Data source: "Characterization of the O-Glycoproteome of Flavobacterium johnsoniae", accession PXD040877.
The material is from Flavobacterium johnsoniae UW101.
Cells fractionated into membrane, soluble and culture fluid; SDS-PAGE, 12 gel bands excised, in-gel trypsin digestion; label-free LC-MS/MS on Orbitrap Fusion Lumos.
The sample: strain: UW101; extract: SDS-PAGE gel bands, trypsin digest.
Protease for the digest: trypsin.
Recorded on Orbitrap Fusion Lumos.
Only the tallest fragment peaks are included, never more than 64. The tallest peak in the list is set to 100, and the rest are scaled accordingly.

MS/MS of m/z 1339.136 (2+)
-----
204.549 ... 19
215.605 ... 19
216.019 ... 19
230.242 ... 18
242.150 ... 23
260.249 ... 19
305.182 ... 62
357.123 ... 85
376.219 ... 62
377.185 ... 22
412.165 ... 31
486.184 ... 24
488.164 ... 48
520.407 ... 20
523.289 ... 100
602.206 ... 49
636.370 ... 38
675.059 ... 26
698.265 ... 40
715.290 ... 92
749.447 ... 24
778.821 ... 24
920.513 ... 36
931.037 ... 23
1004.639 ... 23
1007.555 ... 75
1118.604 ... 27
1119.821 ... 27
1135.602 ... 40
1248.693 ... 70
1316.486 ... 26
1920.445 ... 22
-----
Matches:
* C[+57.0215]VN[-17.0265]MNLQDDNEILQSGNLIFAGTK (moderate, 70%)
Precursor neutral mass: 2676.257 Da
Fragment assignments: 523.289 y5; 715.290 b6; 357.123 b3; 1007.555 y10; 1248.693 y12; 376.219 y4; 305.182 y3; 602.206 b5; 488.164 b4; 698.265 b6-17; 1135.602 y11; 636.370 y6; 920.513 y9; 1316.486 b11; 242.150 int LQ; 377.185 int FAGT